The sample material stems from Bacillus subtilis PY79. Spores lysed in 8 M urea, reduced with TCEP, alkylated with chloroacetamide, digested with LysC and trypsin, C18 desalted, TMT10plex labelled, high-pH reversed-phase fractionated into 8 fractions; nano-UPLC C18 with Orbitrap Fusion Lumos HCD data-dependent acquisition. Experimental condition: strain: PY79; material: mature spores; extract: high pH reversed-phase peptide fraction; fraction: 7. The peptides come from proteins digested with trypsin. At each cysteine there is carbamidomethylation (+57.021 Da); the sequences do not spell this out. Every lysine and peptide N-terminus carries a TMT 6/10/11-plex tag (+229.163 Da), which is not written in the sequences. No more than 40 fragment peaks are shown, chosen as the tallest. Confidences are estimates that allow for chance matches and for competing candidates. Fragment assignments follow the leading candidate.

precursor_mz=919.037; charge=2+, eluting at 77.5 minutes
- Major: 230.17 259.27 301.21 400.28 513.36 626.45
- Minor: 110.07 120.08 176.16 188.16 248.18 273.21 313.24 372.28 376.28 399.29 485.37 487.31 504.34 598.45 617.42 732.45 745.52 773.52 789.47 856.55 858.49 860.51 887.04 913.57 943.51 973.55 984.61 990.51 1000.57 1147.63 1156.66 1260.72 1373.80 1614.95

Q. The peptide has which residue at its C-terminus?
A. It is lysine (K).

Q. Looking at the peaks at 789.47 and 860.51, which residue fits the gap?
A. Difference 71.04, in line with alanine (A) (residue mass 71.04).

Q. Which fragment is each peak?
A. y(1) 376.28, y(2) 504.34, y(3) 617.42, y(4) 732.45, y(5) 789.47, y(6) 860.51, b(1) 301.21, b(2) 400.28, b(3) 513.36, b(4) 626.45, b(5) 773.52, y(2)-NH3 487.31, y(8)-CH4SO 1000.57, y(9)-CH4SO 1147.63, y(10)-CH4SO 1260.72, y(11)-CH4SO 1373.80, b(6)-CH4SO 856.55, b(7)-CH4SO 913.57, b(8)-CH4SO 984.61, b(10)-CH4SO 1156.66, a(1) 273.21, a(2) 372.28, a(3) 485.37, a(4) 598.45, a(5) 745.52, parent-CH4SO 2+ 887.04, imm. F 120.08, intact tag 230.17

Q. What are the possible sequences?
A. AVLIFM(ox)GAGDIQK
Chance of being right: 99%

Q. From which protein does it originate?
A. UDP-N-acetylmuramate--L-alanine ligase (murC, P40778), residues 410 to 422.

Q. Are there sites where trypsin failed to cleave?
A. Count: 0.

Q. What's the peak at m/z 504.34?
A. The m/z 504.34 peak is y(2), meaning the last 2 residues (QK), charge 1+.